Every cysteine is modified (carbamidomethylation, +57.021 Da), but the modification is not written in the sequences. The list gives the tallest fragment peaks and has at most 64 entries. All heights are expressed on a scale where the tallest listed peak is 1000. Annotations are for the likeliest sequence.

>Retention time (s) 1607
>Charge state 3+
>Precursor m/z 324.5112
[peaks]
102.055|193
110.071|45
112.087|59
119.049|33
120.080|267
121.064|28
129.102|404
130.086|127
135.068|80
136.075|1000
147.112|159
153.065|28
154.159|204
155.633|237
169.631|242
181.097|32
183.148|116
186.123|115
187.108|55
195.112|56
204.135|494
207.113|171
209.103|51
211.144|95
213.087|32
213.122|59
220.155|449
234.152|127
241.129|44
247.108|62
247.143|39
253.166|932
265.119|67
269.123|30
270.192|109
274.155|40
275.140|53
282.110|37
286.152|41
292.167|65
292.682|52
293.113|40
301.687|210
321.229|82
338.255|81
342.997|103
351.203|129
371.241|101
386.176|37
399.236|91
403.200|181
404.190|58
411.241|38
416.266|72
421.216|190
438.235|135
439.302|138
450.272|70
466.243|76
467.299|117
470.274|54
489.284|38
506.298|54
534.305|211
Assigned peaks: 147.112 y1, 204.135 y2, 351.203 y3, 438.235 y4, 292.167 b2, 129.102 y1-H2O, 130.086 y1-NH3, 186.123 y2-H2O, 187.108 y2-NH3, 274.155 b2-H2O, 275.140 b2-NH3, 403.200 b3-H2O, 102.055 E immonium, 120.080 F immonium, 136.075 Y immonium
Candidates: {"KYEISFGK": "99%"}
Elemental formula: C46H70N10O13 | Calculated mass: 970.5124 Da | Error: -0.6 ppm | Intensity explained: 39% | Bonds covered: 5 of 7 | From protein: DNA-directed RNA polymerase II subunit RPB2 (RPB2, P08518) | Protein positions: 87-94

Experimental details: The sample originates from Saccharomyces cerevisiae. Experimental condition: method: Orbitrap Fusion Lumos, C-terminal FLAG tag dataset. Digestion was done with trypsin.